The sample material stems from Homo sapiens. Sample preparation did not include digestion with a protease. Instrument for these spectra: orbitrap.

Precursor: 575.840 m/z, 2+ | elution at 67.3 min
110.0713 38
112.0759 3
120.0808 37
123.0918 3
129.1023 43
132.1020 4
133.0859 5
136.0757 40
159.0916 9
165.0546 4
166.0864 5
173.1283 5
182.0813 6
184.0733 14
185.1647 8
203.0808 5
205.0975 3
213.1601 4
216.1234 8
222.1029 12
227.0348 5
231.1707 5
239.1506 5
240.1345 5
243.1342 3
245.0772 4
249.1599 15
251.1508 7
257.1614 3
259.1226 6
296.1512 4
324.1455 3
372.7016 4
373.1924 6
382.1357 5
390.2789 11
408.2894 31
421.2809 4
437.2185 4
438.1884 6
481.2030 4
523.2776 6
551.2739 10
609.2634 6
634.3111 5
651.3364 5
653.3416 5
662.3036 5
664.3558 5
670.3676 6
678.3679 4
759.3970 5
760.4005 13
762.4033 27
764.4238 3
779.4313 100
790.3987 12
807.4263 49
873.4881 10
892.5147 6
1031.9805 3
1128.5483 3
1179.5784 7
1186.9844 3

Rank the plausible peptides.
KQINWHLVL
Confidence in the match: almost certain, 98%

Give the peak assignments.
132.1020: y1, 231.1707: y2, 257.1614: b2, 670.3676: b5, 807.4263: b6, 213.1601: y2-H2O, 239.1506: b2-H2O, 240.1345: b2-NH3, 653.3416: b5-NH3, 790.3987: b6-NH3, 779.4313: a6, 438.1884: NWH internal, 551.2739: INWH internal, 110.0713: immonium H, 159.0916: immonium W